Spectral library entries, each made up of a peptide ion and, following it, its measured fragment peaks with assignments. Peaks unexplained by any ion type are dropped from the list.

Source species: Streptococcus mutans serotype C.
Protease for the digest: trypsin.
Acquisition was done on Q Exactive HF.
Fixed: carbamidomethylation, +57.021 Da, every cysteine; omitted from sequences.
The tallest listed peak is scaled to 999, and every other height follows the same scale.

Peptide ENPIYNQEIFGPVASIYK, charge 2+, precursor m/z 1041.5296
183.15/999 PI-CO internal
834.47/999 y_8
244.09/996 b_2
981.54/947 y_9
1465.78/694 y_13
1628.85/679 y_14
211.14/540 PI internal
1094.61/465 y_10
310.18/458 y_2
777.44/417 y_7
510.29/401 y_4
426.23/384 a_4
1223.67/377 y_11
436.22/356 b_4-H2O
323.13/227 b_3-H2O
581.33/217 y_5
454.23/215 b_4
1351.72/197 y_12
341.15/189 b_3
226.08/181 b_2-H2O
325.18/160 NPI internal
485.23/151 NQEI internal
374.21/130 PIY internal
268.16/112 PVA internal
Confidence: near certain

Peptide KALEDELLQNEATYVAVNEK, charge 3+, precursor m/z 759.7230
799.42/999 b_7
912.51/696 b_8
560.30/553 y_5
659.37/513 y_6
822.43/488 y_7
390.20/473 y_3
923.48/436 y_8
994.52/374 y_9
1040.57/320 b_9
244.09/313 NE internal
489.27/304 y_4
686.34/285 b_6
226.08/272 NE-H2O internal
276.15/209 y_2
781.41/163 b_7-H2O
1237.59/157 y_11
258.14/156 y_2-H2O
642.33/155 b_11++
435.22/140 ATYV internal
557.30/133 b_5
242.15/133 LQ internal
373.17/85 y_3-NH3
216.10/79 NE-CO internal
199.18/73 LL-CO internal
1154.60/72 b_10
243.11/67 QN internal
442.27/63 b_4
358.16/61 LED internal
200.14/60 b_2
245.08/59 ED internal
771.43/59 a_7
1123.57/55 y_10
1438.73/54 b_13-NH3
487.20/54 LEDE internal
372.15/54 QNE internal
1283.66/53 b_11
227.18/53 LL internal
976.50/52 y_9-H2O
1023.53/51 b_9-NH3
719.85/50 b_13-NH3++
315.13/50 NEA internal
Confidence: near certain